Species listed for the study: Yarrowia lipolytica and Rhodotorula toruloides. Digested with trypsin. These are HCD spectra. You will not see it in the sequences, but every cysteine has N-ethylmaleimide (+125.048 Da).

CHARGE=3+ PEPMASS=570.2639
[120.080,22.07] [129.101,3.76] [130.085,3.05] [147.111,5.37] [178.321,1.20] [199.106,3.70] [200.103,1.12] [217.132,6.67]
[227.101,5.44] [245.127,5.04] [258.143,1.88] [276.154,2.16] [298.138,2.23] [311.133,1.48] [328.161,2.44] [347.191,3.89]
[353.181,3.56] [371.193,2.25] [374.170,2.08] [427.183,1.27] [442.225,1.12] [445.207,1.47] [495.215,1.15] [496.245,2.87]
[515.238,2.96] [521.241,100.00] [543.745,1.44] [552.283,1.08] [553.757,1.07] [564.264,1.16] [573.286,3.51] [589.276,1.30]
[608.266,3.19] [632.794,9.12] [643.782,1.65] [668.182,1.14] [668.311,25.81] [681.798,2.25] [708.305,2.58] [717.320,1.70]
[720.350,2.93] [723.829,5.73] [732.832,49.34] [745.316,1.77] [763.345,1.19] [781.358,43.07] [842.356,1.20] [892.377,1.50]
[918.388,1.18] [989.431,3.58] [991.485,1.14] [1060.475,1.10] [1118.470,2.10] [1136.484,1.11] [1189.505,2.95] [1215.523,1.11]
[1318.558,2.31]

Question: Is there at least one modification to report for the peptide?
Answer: The answer is no.

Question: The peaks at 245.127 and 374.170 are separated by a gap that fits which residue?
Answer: For a gap of 129.043, the match is glutamate (E), with residue mass 129.043.

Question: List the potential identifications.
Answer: FPEASADRDFPEAEK
Confidence: 99%

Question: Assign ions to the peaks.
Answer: 147.111 is y1 | 276.154 is y2 | 347.191 is y3 | 573.286 is y5 | 720.350 is y6 | 991.485 is y8 | 496.245 is y8^2 | 553.757 is y9^2 | 589.276 is y10^2 | 632.794 is y11^2 | 668.311 is y12^2 | 732.832 is y13^2 | 781.358 is y14^2 | 521.241 is y14^3 | 245.127 is b2 | 374.170 is b3 | 445.207 is b4 | 989.431 is b9 | 495.215 is b9^2 | 681.798 is b12^2 | 717.320 is b13^2 | 129.101 is y1-H2O | 130.085 is y1-NH3 | 258.143 is y2-H2O | 723.829 is y13-H2O^2 | 217.132 is a2 | 564.264 is prec-H2O^3 | 199.106 is internal PE-CO | 227.101 is internal PE | 298.138 is internal PEA | 427.183 is internal PEAE | 120.080 is F immonium